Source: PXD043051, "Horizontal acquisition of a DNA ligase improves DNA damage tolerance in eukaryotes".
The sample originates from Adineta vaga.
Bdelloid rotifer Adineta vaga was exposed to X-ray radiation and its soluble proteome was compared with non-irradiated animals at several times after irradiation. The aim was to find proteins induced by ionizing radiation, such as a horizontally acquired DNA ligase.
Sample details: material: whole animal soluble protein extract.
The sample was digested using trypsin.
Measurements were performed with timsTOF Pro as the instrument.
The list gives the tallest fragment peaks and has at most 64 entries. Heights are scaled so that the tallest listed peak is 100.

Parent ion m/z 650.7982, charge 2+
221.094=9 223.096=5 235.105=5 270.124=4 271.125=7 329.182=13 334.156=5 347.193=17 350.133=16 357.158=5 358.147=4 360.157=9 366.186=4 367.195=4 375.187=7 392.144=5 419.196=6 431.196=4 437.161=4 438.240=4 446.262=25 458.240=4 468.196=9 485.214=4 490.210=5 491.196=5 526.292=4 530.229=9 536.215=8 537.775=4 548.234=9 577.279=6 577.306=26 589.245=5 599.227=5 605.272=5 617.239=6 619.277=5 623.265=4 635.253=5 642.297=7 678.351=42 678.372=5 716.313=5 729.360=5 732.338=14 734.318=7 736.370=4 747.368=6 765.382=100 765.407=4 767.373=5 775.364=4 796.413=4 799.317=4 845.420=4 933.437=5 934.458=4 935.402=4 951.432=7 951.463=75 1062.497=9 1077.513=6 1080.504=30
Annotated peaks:
y3 +EAK 347.193
y4 +V 446.262
y5 +M 577.306
y6 +T 678.351
y7 +S 765.382
y8 +W 951.463
y9 +E 1080.504
b2 +GY 221.094
b3 +E 350.133
b4 +W 536.215
y3-18 329.182
y7-18 747.368
y9-18 1062.497
internal-MVE 360.157
internal-STMV 419.196
internal-MVEA 431.196
Best candidate: GYEWSTMVEAK
ID confidence: very high, 99%
PTMs: none
Calculated monoisotopic mass: 1299.5805 Da
Precursor error: +1.0 ppm
Bonds covered: 7 of 10
Precursor neutral mass: 1299.582 Da
Order taken from the database: G1-Y2, E9-K11